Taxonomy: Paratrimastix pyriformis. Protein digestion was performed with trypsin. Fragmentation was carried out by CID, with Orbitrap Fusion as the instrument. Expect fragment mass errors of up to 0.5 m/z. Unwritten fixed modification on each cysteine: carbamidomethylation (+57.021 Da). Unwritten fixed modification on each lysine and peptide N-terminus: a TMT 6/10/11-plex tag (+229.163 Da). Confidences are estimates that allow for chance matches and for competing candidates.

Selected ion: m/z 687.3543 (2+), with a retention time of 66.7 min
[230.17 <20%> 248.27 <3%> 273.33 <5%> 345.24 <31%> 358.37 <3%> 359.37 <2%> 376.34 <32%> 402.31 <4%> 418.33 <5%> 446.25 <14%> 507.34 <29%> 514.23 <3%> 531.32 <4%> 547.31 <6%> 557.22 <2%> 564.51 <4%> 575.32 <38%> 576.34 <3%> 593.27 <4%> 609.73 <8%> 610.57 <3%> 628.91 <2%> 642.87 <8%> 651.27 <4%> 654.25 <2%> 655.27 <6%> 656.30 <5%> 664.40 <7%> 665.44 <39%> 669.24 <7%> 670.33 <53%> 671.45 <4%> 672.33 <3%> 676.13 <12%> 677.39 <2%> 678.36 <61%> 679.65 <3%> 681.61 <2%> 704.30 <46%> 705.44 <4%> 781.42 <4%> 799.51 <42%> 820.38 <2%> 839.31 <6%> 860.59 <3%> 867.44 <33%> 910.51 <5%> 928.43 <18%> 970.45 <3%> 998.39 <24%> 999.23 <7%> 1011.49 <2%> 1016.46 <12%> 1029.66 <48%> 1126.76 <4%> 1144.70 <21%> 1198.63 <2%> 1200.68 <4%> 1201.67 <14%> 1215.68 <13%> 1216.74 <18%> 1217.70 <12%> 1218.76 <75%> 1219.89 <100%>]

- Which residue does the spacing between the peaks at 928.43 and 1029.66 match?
  The gap is 101.23, which matches threonine (T), residue mass 101.05.

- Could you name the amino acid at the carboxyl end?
  Lysine, symbol K.

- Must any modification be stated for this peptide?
  No.

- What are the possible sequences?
  DTEEYMK
Confidence in the match: 0.99

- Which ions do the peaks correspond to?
  345.24 b1, 358.37 y1-H2O, 376.34 y1, 418.33 a2, 446.25 b2, 507.34 y2, 547.31 a3, 557.22 b3-H2O, 575.32 b3, 576.34 b3+i, 670.33 y3, 671.45 y3+i, 678.36 prec-H2O^2, 704.30 b4, 705.44 b4+i, 781.42 y4-H2O, 799.51 y4, 867.44 b5, 910.51 y5-H2O, 928.43 y5, 970.45 a6, 998.39 b6, 999.23 b6+i, 1011.49 y6-H2O, 1029.66 y6

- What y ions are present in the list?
  y1, y2, y3, y4, y5 and y6.

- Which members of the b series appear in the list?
  b1, b2, b3, b4, b5 and b6.

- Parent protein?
  ATP-dependent RNA helicase DOB1 (PAPYR_3085, A0ABQ8UNS2), residues 1103 to 1109.

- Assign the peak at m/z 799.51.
  The peak at m/z 799.51 belongs to y4, i.e. the last 4 residues (EYMK), charge 1+.